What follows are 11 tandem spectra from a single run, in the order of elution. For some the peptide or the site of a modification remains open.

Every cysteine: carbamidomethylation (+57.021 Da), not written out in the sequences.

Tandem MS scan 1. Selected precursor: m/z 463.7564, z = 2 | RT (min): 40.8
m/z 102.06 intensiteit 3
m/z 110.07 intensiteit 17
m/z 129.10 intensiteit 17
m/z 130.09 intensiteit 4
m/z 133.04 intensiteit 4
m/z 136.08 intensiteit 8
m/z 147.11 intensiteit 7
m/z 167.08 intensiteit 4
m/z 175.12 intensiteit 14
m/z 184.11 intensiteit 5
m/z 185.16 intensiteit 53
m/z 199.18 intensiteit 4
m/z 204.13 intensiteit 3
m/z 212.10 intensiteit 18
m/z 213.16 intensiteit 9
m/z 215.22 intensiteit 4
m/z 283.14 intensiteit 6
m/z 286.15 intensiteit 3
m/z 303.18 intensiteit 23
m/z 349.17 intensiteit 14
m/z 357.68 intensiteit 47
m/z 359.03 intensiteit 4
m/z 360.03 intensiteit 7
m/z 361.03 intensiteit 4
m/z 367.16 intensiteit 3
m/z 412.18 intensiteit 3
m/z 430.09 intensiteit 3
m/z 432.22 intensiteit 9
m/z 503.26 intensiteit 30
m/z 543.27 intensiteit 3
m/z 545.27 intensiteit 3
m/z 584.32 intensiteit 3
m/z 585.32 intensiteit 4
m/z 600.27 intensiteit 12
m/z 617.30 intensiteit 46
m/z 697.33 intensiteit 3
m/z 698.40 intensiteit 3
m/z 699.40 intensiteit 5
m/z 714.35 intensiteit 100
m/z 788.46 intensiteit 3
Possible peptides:
- VIPNAEGAR | high
Peak assignments:
102.06 → imm(E)
175.12 → y1
184.11 → int PN-CO
185.16 → a2
212.10 → int PN
213.16 → b2
283.14 → int PNA
286.15 → y3-NH3
303.18 → y3
349.17 → y7-NH3++
357.68 → y7++
412.18 → int PNAE
432.22 → y4
503.26 → y5
600.27 → y6-NH3
617.30 → y6
697.33 → y7-NH3
714.35 → y7

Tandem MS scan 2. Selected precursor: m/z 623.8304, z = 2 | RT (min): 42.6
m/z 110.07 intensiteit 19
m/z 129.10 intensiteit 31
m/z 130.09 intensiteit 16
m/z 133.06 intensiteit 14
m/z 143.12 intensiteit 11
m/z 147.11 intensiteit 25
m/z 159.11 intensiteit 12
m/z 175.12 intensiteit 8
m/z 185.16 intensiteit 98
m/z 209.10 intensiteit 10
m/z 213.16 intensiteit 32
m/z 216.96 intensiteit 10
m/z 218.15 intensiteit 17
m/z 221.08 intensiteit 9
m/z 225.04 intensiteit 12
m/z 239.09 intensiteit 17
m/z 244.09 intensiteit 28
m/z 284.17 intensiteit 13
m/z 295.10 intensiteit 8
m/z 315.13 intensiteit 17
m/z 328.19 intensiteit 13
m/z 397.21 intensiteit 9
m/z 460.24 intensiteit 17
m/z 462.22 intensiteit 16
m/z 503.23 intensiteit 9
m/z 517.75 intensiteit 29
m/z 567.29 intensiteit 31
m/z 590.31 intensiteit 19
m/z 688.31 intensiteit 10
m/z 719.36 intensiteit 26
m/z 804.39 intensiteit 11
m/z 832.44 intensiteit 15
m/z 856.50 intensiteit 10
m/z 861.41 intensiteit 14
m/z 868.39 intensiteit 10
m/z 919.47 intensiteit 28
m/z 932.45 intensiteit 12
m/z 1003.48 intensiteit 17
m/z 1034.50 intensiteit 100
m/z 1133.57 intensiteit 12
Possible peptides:
- IVDSIEKDEAK | high
Peak assignments:
129.10 → y1-H2O
130.09 → y1-NH3
147.11 → y1
185.16 → a2
213.16 → b2
218.15 → y2
328.19 → b3
397.21 → b4-H2O
460.24 → y8++
462.22 → y4
517.75 → y9++
567.29 → y10++
590.31 → y5
719.36 → y6
832.44 → y7
919.47 → y8
1034.50 → y9
1133.57 → y10

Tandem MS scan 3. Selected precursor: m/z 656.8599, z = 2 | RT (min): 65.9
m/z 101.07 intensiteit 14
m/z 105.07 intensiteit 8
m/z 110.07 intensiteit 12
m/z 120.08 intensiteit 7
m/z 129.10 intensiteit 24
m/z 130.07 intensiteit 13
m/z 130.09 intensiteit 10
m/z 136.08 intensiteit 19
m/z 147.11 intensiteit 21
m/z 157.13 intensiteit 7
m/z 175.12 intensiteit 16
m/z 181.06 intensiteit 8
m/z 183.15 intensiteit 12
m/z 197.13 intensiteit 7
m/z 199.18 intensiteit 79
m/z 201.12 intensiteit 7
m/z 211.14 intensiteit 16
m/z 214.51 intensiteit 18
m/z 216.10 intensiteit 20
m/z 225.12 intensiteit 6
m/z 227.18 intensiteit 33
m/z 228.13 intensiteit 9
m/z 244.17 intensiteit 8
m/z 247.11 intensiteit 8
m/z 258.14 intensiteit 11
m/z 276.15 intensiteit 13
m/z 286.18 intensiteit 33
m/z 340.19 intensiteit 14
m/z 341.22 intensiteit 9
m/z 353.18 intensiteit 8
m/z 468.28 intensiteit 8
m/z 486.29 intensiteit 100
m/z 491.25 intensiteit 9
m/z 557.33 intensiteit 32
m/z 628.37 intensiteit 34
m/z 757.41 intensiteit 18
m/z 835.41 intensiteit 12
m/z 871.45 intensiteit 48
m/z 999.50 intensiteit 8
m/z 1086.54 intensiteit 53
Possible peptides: none found

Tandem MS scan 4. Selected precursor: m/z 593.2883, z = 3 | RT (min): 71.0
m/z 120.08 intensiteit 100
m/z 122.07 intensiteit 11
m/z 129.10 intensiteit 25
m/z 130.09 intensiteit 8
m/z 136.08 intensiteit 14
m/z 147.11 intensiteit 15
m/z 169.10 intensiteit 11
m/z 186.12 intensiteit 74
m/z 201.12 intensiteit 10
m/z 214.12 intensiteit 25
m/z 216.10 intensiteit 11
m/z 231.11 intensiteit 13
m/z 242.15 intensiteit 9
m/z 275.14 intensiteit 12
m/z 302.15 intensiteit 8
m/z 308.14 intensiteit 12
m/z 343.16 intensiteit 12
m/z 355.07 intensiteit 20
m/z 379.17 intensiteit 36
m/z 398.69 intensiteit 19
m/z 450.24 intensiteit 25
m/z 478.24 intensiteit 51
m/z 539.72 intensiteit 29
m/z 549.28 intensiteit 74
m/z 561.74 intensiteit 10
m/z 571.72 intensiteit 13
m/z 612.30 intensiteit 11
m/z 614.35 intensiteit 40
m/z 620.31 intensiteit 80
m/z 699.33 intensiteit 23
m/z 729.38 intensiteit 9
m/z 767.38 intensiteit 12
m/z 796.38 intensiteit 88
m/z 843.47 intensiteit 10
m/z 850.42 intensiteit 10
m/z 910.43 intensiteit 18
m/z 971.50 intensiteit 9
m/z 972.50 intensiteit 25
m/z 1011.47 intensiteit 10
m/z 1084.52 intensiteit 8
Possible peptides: unassigned

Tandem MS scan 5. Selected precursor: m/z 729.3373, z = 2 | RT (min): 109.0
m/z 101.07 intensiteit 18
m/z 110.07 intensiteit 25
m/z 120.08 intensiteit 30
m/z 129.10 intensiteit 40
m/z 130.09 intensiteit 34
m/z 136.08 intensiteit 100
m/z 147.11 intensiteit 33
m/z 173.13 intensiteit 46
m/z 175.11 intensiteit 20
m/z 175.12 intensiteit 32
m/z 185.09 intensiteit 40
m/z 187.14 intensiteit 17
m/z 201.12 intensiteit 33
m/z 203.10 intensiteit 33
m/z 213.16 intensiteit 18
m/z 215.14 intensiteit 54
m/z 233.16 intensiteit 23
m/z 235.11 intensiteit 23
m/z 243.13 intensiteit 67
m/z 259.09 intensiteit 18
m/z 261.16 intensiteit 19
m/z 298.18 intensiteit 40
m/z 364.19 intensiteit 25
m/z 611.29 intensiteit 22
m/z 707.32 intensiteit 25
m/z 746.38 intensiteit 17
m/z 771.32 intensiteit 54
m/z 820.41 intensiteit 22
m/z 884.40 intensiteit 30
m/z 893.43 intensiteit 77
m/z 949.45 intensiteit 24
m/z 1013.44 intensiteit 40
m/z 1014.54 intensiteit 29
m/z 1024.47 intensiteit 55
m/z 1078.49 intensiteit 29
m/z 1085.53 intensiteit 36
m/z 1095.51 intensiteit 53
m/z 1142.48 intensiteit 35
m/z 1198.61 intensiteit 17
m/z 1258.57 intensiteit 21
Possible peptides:
- TTLEELCAM(+15.99)M(+15.99)VK | high
Peak assignments:
129.10 → y1-H2O
130.09 → y1-NH3
147.11 → y1
175.11 → a2
185.09 → b2-H2O
203.10 → b2
298.18 → b3-H2O
611.29 → y5
707.32 → y6-CH4SO
771.32 → y6
820.41 → y7-CH4SO
884.40 → y7
949.45 → y8-CH4SO
1013.44 → y8
1078.49 → y9-CH4SO
1142.48 → y9

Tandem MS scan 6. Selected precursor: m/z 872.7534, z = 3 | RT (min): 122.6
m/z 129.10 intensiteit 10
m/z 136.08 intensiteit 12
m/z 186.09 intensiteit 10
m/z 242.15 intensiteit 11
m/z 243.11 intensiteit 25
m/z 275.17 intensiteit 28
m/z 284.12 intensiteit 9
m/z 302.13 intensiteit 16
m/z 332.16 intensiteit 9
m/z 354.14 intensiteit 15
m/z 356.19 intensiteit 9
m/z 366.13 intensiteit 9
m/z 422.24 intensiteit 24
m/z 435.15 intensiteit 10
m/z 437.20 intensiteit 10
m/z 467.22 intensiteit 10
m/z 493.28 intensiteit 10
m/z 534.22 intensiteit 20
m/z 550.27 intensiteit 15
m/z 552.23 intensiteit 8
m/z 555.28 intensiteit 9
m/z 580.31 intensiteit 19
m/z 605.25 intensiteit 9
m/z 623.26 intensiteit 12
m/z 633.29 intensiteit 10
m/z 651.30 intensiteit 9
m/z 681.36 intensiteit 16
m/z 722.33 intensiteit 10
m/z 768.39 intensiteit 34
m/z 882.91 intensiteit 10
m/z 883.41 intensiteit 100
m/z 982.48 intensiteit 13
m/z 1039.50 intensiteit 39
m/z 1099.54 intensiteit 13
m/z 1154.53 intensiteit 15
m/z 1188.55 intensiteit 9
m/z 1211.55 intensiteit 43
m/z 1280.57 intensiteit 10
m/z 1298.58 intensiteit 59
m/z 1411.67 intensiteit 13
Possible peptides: no reliable match

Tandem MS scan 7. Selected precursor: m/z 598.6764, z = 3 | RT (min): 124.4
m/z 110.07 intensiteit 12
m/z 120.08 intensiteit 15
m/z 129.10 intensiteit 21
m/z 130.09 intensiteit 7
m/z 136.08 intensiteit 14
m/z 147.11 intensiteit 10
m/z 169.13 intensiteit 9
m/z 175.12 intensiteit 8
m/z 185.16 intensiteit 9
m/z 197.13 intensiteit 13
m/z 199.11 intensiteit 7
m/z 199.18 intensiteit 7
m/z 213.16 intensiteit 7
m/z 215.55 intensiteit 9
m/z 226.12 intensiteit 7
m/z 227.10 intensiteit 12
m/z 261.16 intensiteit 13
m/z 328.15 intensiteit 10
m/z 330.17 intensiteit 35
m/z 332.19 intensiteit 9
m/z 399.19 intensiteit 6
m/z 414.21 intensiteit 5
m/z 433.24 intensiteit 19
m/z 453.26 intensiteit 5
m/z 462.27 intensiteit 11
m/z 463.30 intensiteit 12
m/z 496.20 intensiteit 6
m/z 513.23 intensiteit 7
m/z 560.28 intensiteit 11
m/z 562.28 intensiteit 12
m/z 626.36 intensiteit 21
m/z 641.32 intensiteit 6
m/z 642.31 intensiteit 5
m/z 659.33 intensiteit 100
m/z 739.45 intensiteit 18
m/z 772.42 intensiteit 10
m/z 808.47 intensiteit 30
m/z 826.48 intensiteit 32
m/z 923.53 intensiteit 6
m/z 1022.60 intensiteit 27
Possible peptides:
- LLNREIDIHISLETK | very low
Peak assignments:
110.07 → imm(H)
129.10 → y1-H2O
130.09 → y1-NH3
147.11 → y1
199.18 → a2
462.27 → y8-NH3++
560.28 → y5-NH3
626.36 → b5
739.45 → b6
923.53 → y8-NH3

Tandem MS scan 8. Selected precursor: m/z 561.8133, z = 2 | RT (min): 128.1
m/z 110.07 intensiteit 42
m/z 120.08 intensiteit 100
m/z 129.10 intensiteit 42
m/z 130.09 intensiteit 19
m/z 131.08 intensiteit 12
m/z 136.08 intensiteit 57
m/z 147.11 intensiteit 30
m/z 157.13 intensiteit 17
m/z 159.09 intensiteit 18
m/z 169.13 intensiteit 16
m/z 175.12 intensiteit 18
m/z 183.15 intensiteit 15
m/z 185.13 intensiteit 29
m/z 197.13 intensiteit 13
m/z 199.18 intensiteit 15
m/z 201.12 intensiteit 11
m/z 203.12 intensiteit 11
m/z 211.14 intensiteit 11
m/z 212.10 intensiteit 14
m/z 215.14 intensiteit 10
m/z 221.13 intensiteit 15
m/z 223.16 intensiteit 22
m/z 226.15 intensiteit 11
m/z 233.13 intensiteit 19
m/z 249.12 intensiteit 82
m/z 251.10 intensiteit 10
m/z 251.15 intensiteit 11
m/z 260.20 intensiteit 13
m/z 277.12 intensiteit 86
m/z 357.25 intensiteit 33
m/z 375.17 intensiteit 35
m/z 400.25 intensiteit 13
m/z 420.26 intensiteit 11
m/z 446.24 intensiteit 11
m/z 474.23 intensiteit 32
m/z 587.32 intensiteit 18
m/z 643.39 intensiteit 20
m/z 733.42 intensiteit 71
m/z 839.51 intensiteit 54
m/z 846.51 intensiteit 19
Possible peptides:
- FEIPNYVIK | medium
Peak assignments:
120.08 → imm(F)
129.10 → y1-H2O
130.09 → y1-NH3
136.08 → imm(Y)
147.11 → y1
183.15 → int IP-CO
211.14 → int IP
212.10 → int PN
249.12 → a2
260.20 → y2
277.12 → b2
375.17 → int PNY
474.23 → int PNYV
587.32 → int PNYVI
733.42 → y6
846.51 → y7

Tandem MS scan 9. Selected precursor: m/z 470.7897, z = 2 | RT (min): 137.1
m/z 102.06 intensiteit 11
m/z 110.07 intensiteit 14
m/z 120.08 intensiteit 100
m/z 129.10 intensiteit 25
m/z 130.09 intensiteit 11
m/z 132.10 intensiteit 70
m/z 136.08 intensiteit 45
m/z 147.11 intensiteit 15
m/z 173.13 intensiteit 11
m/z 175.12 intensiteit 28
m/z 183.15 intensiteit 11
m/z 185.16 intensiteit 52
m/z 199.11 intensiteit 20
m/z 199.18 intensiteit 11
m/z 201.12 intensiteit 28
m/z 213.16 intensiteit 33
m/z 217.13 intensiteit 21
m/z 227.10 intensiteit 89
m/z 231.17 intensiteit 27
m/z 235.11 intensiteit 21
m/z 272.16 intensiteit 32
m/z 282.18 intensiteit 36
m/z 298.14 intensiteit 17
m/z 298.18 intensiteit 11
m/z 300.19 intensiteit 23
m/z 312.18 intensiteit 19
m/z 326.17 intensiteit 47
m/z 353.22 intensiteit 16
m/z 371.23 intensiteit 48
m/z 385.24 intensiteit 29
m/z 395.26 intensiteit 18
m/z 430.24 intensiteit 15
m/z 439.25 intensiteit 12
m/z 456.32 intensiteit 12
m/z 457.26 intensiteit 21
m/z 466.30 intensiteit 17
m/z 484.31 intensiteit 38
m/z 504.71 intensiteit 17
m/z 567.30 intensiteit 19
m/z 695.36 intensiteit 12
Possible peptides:
- IVSLAPEVL | fairly high
Peak assignments:
102.06 → imm(E)
132.10 → y1
185.16 → a2
213.16 → b2
231.17 → y2
272.16 → int SLA
282.18 → b3-H2O
298.14 → int APE
300.19 → b3
326.17 → int PEV
371.23 → int VSLA
395.26 → b4-H2O
439.25 → y4-H2O
456.32 → a5
457.26 → y4
466.30 → b5-H2O
484.31 → b5

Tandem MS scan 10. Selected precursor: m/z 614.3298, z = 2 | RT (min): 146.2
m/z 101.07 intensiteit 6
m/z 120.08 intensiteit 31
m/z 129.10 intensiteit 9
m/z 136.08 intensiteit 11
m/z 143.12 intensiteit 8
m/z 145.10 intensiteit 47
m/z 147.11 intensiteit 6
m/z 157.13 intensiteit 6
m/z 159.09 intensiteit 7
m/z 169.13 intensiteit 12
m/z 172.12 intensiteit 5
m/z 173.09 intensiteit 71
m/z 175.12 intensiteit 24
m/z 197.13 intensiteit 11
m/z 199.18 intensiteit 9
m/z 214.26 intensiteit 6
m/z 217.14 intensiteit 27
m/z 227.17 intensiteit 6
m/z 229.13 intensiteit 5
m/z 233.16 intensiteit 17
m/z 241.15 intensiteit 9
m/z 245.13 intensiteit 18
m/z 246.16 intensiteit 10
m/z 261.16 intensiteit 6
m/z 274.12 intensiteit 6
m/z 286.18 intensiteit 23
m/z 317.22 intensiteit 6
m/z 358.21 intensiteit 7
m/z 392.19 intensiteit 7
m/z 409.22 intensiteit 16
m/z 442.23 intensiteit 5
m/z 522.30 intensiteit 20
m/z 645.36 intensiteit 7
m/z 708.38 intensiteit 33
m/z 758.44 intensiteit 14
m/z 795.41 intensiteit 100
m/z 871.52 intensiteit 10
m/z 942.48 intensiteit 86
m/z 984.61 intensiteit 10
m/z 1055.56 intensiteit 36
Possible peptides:
- TALFSWLYAR | high
Peak assignments:
120.08 → imm(F)
136.08 → imm(Y)
145.10 → a2
159.09 → imm(W)
173.09 → b2
175.12 → y1
229.13 → y2-NH3
233.16 → int LF-CO
246.16 → y2
261.16 → int LF
274.12 → int SW
286.18 → b3
392.19 → y3-NH3
409.22 → y3
522.30 → y4
708.38 → y5
795.41 → y6
942.48 → y7
1055.56 → y8

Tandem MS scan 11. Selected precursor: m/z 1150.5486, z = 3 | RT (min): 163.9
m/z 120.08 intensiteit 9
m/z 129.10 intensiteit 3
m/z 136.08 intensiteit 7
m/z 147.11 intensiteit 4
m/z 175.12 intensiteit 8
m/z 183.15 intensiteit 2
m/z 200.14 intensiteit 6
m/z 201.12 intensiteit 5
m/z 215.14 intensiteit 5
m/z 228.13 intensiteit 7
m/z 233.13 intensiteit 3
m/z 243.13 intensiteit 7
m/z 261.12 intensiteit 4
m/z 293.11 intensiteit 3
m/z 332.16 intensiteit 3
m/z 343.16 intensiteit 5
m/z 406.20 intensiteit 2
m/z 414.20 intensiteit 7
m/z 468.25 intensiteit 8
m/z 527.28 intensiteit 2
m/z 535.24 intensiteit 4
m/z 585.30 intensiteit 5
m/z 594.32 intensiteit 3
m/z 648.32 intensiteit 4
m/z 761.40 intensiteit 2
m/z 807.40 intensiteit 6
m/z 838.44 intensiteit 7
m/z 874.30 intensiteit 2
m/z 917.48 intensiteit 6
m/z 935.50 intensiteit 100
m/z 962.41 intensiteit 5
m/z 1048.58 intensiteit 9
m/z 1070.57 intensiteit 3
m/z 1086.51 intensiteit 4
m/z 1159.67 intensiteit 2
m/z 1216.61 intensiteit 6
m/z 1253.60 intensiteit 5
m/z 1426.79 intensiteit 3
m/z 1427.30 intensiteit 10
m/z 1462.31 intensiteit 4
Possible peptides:
- IEYELLDGTMHEETFDFAM(+15.99)LIPPFSGVGFK | fairly high
- IEYELLDGTM(+15.99)HEETFDFAMLIPPFSGVGFK | very low
Too few site-determining ions to place the modification firmly.
Peak assignments (first sequence):
120.08 → imm(F)
129.10 → y1-H2O
136.08 → imm(Y)
147.11 → y1
215.14 → a2
233.13 → int M(+15.99)L-CO
243.13 → b2
261.12 → int M(+15.99)L
293.11 → int EY
332.16 → int AM(+15.99)L
406.20 → b3
468.25 → y9++
535.24 → b4
585.30 → int PPFSGV
594.32 → y6
648.32 → b5
761.40 → b6
838.44 → y8
917.48 → y9-H2O
935.50 → y9
962.41 → b16++
1048.58 → y10

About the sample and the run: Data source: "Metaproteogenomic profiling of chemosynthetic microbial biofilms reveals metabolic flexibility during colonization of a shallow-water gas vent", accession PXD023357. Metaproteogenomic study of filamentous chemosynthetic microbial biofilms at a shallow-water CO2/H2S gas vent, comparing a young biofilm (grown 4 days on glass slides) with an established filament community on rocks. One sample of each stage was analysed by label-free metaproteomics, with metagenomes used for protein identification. The sample was digested using trypsin.